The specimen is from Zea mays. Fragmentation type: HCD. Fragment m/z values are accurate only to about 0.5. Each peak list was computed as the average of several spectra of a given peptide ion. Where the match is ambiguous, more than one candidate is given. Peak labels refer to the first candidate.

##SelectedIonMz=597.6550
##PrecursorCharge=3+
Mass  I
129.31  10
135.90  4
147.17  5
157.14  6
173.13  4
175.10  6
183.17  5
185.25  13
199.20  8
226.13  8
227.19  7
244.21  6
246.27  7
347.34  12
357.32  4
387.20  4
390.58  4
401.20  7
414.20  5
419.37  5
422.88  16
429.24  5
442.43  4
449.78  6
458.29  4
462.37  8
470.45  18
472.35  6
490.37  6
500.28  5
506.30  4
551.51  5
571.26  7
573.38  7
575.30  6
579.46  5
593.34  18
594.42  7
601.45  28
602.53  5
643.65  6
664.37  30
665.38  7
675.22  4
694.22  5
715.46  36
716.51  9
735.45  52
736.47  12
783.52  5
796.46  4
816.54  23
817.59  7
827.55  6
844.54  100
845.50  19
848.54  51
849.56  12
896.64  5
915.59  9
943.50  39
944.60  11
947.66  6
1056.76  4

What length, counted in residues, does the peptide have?
The peptide has 16 residues.

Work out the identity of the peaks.
m/z 147.17: y1
m/z 246.27: y2
m/z 347.34: y3
m/z 462.37: y4
m/z 593.34: y5
m/z 664.37: y6
m/z 735.45: y7
m/z 848.54: y8
m/z 947.66: y9
m/z 357.32: b3
m/z 470.45: b4
m/z 601.45: b5
m/z 715.46: b6
m/z 844.54: b7
m/z 422.88: b7(2+)
m/z 943.50: b8
m/z 472.35: b8(2+)
m/z 1056.76: b9
m/z 827.55: b7-NH3
m/z 442.43: a4
m/z 573.38: a5
m/z 816.54: a7
m/z 915.59: a8
m/z 129.31: a1 or y1-H2O
m/z 594.42: y5 13C
m/z 602.53: b5 13C
m/z 716.51: b6 13C
m/z 736.47: y7 13C
m/z 845.50: b7 13C
m/z 849.56: y8 13C
m/z 944.60: b8 13C

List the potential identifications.
RISLMNEVLAAMDTVK
Estimated probability: 99%